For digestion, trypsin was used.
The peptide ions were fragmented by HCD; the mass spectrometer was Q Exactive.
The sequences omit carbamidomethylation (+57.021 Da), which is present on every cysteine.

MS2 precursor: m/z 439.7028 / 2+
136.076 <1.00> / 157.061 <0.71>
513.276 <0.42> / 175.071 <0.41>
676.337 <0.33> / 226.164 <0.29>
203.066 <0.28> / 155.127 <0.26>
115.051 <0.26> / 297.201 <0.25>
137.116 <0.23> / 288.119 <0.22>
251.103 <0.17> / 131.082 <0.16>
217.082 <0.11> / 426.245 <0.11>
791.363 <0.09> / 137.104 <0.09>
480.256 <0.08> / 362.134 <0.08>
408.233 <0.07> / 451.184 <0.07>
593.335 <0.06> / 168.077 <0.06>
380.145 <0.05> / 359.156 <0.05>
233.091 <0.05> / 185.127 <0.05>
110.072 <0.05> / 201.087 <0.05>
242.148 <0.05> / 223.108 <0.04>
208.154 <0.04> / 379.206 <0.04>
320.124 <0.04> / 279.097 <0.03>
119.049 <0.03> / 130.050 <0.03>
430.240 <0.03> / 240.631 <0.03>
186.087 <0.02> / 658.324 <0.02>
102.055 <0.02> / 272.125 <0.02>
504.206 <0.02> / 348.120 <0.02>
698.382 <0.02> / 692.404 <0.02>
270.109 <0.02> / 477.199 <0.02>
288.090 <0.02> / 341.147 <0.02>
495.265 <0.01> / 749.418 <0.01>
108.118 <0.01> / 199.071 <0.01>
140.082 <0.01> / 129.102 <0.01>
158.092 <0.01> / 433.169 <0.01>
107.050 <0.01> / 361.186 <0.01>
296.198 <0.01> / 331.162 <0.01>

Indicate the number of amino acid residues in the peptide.
The peptide is 8 residues long.

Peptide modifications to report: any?
Yes, it carries a heavy SILAC label on K8.

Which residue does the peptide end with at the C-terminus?
Lysine (K)

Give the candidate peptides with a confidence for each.
SDYSEAAK(+8), firm, 99%

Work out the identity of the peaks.
102.055 immonium E | 136.076 immonium Y | 137.116 y1-H2O | 155.127 y1 | 175.071 a2 | 199.071 SE-H2O internal | 201.087 EA internal | 203.066 b2 | 208.154 y2-H2O | 217.082 SE internal | 223.108 YS-CO internal | 226.164 y2 | 233.091 YS-H2O internal | 251.103 YS internal | 270.109 SEA-H2O internal | 272.125 EAA internal | 279.097 DY internal | 288.119 SEA internal | 297.201 y3 | 348.120 b3-H2O | 359.156 SEAA internal | 362.134 YSE-H2O internal | 380.145 YSE internal | 408.233 y4-H2O | 426.245 y4 | 451.184 YSEA internal | 495.265 y5-H2O | 513.276 y5 | 658.324 y6-H2O | 676.337 y6 | 791.363 y7

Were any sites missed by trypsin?
None were missed.

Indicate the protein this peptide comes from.
DNA-dependent protein kinase catalytic subunit (PRKDC, P78527), residues 2963 to 2970.